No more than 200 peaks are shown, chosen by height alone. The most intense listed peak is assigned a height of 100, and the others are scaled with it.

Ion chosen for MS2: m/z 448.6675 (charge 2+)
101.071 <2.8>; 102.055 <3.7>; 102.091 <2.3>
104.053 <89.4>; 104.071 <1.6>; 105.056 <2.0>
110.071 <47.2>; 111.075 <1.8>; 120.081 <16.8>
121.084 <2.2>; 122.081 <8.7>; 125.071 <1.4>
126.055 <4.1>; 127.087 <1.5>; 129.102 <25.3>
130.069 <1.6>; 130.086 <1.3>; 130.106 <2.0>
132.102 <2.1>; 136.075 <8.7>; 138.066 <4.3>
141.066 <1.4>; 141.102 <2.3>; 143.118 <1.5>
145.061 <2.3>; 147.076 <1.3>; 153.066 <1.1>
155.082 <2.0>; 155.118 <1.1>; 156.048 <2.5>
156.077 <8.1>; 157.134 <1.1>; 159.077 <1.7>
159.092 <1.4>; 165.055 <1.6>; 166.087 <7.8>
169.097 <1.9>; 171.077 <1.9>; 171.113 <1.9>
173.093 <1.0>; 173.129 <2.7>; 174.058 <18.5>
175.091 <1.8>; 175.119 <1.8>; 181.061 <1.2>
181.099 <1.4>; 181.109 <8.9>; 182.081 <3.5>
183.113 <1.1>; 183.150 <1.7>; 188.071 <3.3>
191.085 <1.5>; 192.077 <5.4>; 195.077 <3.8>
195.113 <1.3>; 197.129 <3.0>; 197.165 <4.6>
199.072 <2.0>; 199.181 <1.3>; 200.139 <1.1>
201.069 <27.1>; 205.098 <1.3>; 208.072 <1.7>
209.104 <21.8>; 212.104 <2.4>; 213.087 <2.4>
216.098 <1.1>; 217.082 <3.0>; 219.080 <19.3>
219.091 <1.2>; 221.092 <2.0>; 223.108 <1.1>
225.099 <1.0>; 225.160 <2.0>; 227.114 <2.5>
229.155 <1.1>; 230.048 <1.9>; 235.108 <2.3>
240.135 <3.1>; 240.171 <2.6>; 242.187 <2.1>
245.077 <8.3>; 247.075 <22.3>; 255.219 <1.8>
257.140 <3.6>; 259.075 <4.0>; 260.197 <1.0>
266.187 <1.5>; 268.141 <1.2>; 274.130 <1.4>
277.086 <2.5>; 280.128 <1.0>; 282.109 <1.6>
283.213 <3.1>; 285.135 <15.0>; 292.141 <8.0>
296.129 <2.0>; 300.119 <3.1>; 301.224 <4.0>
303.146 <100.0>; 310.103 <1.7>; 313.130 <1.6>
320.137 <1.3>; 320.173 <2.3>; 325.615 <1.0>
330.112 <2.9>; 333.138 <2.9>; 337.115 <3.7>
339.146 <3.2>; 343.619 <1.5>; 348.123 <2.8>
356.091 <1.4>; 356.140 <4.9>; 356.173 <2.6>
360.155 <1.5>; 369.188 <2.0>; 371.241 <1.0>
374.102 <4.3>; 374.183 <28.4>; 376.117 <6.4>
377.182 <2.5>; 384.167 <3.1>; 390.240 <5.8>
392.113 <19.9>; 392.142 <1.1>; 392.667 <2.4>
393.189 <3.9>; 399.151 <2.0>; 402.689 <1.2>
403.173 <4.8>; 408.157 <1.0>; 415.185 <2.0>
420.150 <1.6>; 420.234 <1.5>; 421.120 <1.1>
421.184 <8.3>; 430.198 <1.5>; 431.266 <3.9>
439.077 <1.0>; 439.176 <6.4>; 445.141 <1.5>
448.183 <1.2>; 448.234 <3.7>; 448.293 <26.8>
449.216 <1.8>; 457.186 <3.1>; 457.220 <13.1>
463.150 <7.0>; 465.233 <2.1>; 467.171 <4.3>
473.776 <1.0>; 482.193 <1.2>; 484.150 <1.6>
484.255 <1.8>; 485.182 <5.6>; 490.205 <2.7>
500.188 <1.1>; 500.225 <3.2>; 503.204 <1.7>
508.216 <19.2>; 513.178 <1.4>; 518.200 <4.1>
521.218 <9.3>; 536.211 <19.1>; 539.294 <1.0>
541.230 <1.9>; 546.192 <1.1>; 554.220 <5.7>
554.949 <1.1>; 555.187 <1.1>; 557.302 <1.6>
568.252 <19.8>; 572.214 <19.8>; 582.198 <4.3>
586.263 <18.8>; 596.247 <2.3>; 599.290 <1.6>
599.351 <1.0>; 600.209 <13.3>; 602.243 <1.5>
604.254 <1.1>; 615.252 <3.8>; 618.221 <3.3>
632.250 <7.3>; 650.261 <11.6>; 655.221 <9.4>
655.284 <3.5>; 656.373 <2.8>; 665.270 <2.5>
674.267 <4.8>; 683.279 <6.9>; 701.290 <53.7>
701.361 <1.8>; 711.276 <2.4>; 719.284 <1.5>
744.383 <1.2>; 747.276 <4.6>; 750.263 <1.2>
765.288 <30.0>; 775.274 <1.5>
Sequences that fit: {"MDEM(+15.99)AHF": "99%"}
Modifications: oxidation on M4; Theoretical neutral mass: 895.3204 Da; Matched intensity: 52%; Bonds covered: 6 of 6; Precursor neutral mass: 895.320 Da
Marked peaks: 166.087 [y1] | 303.146 [y2] | 374.183 [y3] | 521.218 [y4] | 650.261 [y5] | 765.288 [y6] | 247.075 [b2] | 376.117 [b3] | 285.135 [y2-H2O] | 356.173 [y3-H2O] | 457.220 [y4-CH4SO] | 503.204 [y4-H2O] | 586.263 [y5-CH4SO] | 632.250 [y5-H2O] | 701.290 [y6-CH4SO] | 747.276 [y6-H2O] | 219.080 [a2] | 348.123 [a3] | 181.109 [int. AH-CO] | 209.104 [int. AH] | 217.082 [int. DE-CO] | 245.077 [int. DE] | 259.075 [int. EM(+15.99)-H2O] | 277.086 [int. EM(+15.99)] | 356.140 [int. M(+15.99)AH] | 374.102 [int. DEM(+15.99)-H2O] | 392.113 [int. DEM(+15.99)] | 463.150 [int. DEM(+15.99)A] | 485.182 [int. EM(+15.99)AH] | 102.055 [imm(E)] | 104.053 [imm(M)] | 110.071 [imm(H)] | 120.081 [imm(F)] | 105.056 [imm(M) isotope] | 111.075 [imm(H) isotope] | 121.084 [imm(F) isotope]

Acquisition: In terms of species, the sample is from Caenorhabditis elegans. Experimental condition: strain: syp-4::ha(ie29); gfp::cosa-1(meIs8); genotype: HA-tagged SYP-4, GFP-tagged COSA-1; material: meiotic nuclei from germline; time: young adult (48 hours after L1); medium: peptone-enriched nematode growth medium with E. coli OP50; treatment: bait: anti-HA antibody (SYP-4::HA); extract: anti-HA immunoprecipitation, in-gel digestion. Digestion protease: chymotrypsin.